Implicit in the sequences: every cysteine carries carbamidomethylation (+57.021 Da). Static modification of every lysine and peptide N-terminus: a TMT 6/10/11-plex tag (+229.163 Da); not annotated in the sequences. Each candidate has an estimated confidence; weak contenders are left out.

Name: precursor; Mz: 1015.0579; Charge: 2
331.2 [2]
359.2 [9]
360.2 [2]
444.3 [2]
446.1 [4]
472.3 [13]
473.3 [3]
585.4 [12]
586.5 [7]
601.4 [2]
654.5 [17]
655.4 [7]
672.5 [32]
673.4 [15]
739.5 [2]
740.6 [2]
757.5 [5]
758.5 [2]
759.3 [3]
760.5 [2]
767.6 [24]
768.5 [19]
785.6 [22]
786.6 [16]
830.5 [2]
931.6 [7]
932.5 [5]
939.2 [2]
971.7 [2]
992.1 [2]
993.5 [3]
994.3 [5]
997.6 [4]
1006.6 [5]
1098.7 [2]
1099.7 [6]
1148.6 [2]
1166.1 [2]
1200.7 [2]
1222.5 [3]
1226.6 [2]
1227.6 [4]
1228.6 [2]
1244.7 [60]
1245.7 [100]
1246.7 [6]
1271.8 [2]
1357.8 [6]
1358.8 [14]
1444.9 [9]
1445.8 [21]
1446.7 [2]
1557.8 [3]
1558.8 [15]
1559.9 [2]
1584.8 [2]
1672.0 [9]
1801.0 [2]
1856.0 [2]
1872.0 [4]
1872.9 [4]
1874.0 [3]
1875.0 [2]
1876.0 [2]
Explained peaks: 1244.7: y12+; 672.5: b4+ or y6+; 767.6: b5-H2O+; 785.6: b5+; 654.5: b4-H2O+ or y6-H2O+; 472.3: b2+; 585.4: b3+; 1444.9: y14+; 359.2: b1+; 931.6: y9+; 757.5: a5+; 932.5: y9+ isotope; 1227.6: y12-NH3+; 759.3: y7+; 1557.8: y15+; 473.3: b2+ isotope; 830.5: y8+; 444.3: a2+; 1228.6: y12-NH3+ isotope; 360.2: b1+ isotope; 1098.7: b8+; 760.5: y7+ isotope
Leading candidate: EILSIPSETASPEASLR
Probability correct: 99%
Other candidates: none found
Molecular formula: C85[13C]4H150N21[15N]O31
Monoisotopic mass: 2028.0942 Da
Intensity explained: 43%
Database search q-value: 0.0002
From protein: Zinc finger and BTB domain-containing protein 40 (ZBTB40, Q9NUA8)
Position in protein: 611-627

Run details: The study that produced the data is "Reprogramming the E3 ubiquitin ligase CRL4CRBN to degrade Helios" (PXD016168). The sample was taken from Homo sapiens. Sample details: run type: fraction series; strain: Jurkat; material: cells; health: T-cell acute lymphoblastic leukemia cell line; time: 4 hours; tmt channels: vehicle (DMSO) x3, ALV1 1 µM, ALV2 1 µM; fraction: 11. Digest: trypsin. Instrument: Orbitrap Fusion Lumos; fragmentation: CID. MS2 resolution: low (0.5 m/z tolerance).